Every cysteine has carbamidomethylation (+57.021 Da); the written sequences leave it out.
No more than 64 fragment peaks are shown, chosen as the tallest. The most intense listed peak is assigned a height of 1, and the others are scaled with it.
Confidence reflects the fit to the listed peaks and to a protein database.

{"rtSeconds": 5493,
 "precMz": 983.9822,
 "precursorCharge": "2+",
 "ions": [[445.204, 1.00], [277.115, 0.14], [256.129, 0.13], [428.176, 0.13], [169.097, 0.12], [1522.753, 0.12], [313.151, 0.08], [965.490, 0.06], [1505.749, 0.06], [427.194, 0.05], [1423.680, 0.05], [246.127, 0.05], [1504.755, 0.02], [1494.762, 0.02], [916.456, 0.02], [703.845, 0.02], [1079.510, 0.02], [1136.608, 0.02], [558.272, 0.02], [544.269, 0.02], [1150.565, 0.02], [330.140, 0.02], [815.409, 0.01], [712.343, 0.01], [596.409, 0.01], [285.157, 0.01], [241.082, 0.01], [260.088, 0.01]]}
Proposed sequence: CLNGLKETYSSLGVPASGN (confidence 90%)
Chemical formula: C83H135N23O30S; Monoisotopic mass: 1965.9466 Da; Precursor mass error: +1.7 ppm; Matched intensity: 95%; Bond coverage: 7 of 18; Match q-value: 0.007; Observed mass: 1965.950 Da; Residues whose order the peaks leave open: C1-L5, K6-E7, S10-G13, P15-A16, S17-N19
Assignments: 277.12 y3; 445.20 y5; 544.27 y6; 558.27 b5; 815.41 b7; 916.46 b8; 1079.51 b9; 1423.68 b13; 712.34 b13++; 1522.75 b14; 260.09 y3-NH3; 330.14 y4-H2O; 427.19 y5-H2O; 428.18 y5-NH3; 703.85 b13-NH3++; 1504.76 b14-H2O; 1505.75 b14-NH3; 246.13 a2; 1494.76 a14; 169.10 internal PA; 256.13 internal PAS; 285.16 internal LNG; 313.15 internal PASG

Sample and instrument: Digestion was done with trypsin. Instrument used: Q Exactive.